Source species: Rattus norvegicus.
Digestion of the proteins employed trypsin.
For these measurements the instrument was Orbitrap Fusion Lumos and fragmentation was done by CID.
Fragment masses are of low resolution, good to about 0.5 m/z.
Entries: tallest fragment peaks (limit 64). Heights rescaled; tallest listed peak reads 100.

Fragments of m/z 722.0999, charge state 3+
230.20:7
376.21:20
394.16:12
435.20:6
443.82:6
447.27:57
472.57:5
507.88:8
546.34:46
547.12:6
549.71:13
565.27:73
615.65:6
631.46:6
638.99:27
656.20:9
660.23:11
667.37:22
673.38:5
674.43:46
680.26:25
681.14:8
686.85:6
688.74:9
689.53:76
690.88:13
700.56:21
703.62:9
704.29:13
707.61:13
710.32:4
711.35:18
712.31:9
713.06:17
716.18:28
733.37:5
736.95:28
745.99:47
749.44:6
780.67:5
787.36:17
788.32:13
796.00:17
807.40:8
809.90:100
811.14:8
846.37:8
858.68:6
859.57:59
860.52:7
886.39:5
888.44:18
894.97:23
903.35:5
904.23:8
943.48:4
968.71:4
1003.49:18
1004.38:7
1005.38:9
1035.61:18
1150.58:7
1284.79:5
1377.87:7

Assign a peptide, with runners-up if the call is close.
(+229.16)-AK(+229.16)EVGADFTIQVAK(+229.16)
Match confidence: 99%

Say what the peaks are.
  376.21 y1
  394.16 b3 2+ or y5 2+
  443.82 b4 2+
  447.27 y2
  507.88 b6 2+
  546.34 y3
  565.27 b7 2+
  638.99 b8 2+
  674.43 y4
  680.26 b9-H2O 2+ or y11-H2O 2+
  689.53 y11 2+ or b9 2+
  716.18 precursor-H2O 3+
  736.95 b10-H2O 2+
  745.99 b10 2+
  787.36 y5 or b3
  809.90 b11 2+
  859.57 b12 2+
  888.44 y6
  894.97 b13 2+
  943.48 b5
  1035.61 y7
  1150.58 y8

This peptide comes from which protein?
Sorbitol dehydrogenase (Sord, P27867), residues 213 to 226; the same sequence is also encoded elsewhere (other genes: 1).

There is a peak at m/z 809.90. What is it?
The peak at m/z 809.90 comes from b11 2+, that is, the first 11 residues (AKEVGADFTIQ), charge 2+.

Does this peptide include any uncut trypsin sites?
The peptide has 1, after K2.